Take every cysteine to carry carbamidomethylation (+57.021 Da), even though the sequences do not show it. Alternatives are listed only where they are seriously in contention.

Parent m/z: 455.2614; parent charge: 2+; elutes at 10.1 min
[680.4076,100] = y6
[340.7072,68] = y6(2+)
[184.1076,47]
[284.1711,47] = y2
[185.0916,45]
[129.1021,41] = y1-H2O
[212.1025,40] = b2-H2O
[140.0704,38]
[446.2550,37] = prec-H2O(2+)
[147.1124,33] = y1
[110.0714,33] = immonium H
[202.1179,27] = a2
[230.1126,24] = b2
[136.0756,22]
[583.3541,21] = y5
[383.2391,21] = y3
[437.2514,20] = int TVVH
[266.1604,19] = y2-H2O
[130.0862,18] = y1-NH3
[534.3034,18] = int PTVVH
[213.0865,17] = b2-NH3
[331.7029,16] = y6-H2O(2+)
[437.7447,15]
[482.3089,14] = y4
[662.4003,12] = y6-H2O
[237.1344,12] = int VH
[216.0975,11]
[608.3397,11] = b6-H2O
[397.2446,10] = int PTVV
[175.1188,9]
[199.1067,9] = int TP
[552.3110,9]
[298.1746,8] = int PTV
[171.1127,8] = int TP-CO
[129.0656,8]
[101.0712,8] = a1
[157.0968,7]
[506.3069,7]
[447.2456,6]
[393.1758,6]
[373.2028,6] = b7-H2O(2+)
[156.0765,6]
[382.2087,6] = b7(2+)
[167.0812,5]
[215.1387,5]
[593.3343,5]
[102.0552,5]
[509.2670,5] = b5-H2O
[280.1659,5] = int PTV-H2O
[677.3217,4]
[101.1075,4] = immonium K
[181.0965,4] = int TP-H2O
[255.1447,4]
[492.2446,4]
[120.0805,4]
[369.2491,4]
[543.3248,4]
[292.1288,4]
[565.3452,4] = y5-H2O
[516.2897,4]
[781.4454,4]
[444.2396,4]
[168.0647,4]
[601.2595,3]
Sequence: QTPTVVHK
Match confidence: very high
Alternative assignments: none in contention
Elemental formula: C40H68N12O12
Calculated mass: 908.5080 Da
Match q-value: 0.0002
Residues whose order the peaks leave open: Q1-T2

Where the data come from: Species of origin: Marchantia polymorpha. Experimental condition: run type: fraction series; material: thallus with rhizoids; pooled conditions: Tak-1, Tak-2, Mpfer-1, Mpmri-1; extract: strong cation exchange fractionation; fraction: SCX fraction 7. Proteins were cut into peptides with trypsin. Fragmentation was carried out by HCD, with Q Exactive Plus as the instrument.